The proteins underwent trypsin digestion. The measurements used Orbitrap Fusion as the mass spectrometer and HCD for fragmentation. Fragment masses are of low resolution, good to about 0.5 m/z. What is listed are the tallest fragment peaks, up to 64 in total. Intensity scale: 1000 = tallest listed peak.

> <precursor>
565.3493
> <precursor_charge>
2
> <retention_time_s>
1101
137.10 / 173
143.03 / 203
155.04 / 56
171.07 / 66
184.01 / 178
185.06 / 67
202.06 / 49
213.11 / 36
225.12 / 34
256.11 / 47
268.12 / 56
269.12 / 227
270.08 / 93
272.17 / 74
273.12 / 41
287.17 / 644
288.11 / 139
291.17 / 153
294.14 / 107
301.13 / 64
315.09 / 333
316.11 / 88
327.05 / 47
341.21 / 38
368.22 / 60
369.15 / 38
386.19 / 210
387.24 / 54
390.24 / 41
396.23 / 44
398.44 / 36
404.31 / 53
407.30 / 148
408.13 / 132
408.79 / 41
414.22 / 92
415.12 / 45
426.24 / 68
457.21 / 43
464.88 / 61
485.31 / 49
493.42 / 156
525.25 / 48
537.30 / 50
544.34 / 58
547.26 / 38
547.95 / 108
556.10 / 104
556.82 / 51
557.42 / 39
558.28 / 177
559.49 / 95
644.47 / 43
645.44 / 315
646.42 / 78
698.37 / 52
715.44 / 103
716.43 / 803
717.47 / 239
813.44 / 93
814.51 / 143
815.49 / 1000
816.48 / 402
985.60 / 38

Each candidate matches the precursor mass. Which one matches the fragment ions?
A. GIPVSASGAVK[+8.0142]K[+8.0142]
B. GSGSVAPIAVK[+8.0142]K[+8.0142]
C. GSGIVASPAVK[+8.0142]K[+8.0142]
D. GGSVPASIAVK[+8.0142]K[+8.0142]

C = GSGIVASPAVK[+8.0142]K[+8.0142]. Matched b and y ions by option: 7 for A, 9 for B, 16 for C and 10 for D.

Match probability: 0.99
Fragment ions: {"y1 +K[+8.0142]": 155.04, "y2 +K[+8.0142]": 291.17, "y3 +V": 390.24, "y5 +PA": 558.28, "y6 +S": 645.44, "y7 +A": 716.43, "y8 +V": 815.49, "y9^2 +I": 464.88, "y10 +G": 985.60, "y10^2": 493.42, "b3 +GSG": 202.06, "b4 +I": 315.09, "b5 +V": 414.22, "b6 +A": 485.31, "y1-18": 137.10, "y7-18": 698.37, "b3-18": 184.01, "b5-18": 396.23, "a4": 287.17, "a5": 386.19, "a6": 457.21, "parent-18^2": 556.10, "y6 isotope": 646.42, "y7 isotope": 717.47, "y8 isotope": 816.48}